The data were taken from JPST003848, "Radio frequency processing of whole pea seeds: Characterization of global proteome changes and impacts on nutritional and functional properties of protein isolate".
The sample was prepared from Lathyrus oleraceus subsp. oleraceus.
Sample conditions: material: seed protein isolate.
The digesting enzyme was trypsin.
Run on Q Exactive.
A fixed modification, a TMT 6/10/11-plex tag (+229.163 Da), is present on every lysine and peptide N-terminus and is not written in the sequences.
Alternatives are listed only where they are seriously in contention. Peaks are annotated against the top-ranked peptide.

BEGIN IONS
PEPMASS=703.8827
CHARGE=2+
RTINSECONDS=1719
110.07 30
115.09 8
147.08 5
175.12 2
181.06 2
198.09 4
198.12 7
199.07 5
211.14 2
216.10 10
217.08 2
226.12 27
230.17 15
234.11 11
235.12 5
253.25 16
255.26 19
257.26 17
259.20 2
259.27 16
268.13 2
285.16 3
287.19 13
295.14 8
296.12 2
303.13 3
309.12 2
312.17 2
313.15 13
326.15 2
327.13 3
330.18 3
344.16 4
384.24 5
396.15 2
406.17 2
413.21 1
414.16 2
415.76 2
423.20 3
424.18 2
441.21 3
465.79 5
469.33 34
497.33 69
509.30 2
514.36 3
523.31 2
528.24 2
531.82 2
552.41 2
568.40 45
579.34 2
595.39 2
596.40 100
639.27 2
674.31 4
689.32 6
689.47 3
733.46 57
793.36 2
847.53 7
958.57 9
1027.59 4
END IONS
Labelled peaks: 147.08 [y1+ +Q]; 234.11 [y2+ +S]; 674.31 [y6+]; 287.19 [b1+ +G]; 384.24 [b2+ +P]; 497.33 [b3+ +L]; 596.40 [b4+ +V]; 733.46 [b5+ +H]; 415.76 [b6++ +P]; 958.57 [b7+ +Q]; 523.31 [b8++ +S]; 216.10 [y2-H2O+]; 217.08 [y2-NH3+]; 344.16 [y3-H2O+]; 793.36 [y7-H2O+]; 1027.59 [b8-H2O+]; 259.20 [a1+]; 469.33 [a3+]; 568.40 [a4+]; 198.12 [internal PQ-CO]; 211.14 [internal PL]; 226.12 [internal PQ]; 235.12 [internal HP]; 295.14 [internal PQS-H2O]; 303.13 [internal SQS]; 313.15 [internal PQS]; 441.21 [internal PQSQ]; 528.24 [internal PQSQS]; 110.07 [immonium H]; 230.17 [tag ion]
Best candidate: GPLVHPQSQSQ
Certainty: 99%
Modifications: only the fixed ones
Error: -0.6 ppm
Intensity explained: 76%
Bonds covered: 10 of 10
Species: Pisum sativum
Peptide ends: one end was not made by the enzyme